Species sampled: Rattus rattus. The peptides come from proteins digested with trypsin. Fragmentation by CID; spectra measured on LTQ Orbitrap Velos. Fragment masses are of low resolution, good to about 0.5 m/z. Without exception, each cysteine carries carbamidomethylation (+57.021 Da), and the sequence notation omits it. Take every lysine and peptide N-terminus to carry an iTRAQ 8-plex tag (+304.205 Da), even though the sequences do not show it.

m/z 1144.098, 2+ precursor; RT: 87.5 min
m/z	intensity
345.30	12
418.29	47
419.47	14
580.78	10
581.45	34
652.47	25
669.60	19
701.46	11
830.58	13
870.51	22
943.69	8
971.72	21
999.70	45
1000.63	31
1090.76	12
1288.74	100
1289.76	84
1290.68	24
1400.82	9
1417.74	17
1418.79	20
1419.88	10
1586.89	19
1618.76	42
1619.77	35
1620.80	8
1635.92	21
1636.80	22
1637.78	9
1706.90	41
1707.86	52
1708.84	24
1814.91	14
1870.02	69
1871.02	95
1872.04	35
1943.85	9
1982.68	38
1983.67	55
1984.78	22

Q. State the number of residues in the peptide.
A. The peptide is 16 residues long.

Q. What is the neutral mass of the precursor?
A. 2286.181 Da, the result of (m/z minus 1.00728) times 2.

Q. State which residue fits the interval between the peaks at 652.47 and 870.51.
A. The gap amounts to 218.04; the matching residue is tryptophan (W) with dioxidation at residue mass 218.07.

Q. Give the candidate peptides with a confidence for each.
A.
1. LYAW(+31.99)EPTFLEQVEGIR | 0.90

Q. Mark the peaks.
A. y11 at 1288.74, y15 isotope at 1871.02, y11 isotope at 1289.76, y15 at 1870.02, y14 isotope at 1707.86, b1 at 418.29, b5 at 999.70, y14 at 1706.90, b2 at 581.45, b5 isotope at 1000.63, b3 at 652.47, b4 at 870.51, y13 isotope at 1636.80, y13 at 1635.92, a5 at 971.72, b10 at 1586.89, y12 at 1417.74, b1 isotope at 419.47, y7 at 830.58, y9 at 1090.76, y3 at 345.30, y6 at 701.46, y12-NH3 at 1400.82, y8 at 943.69

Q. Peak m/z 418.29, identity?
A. Ion: b1. m/z: 418.29. Corresponds to the first residue (L), charge 1+.

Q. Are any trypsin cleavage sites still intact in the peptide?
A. None were missed.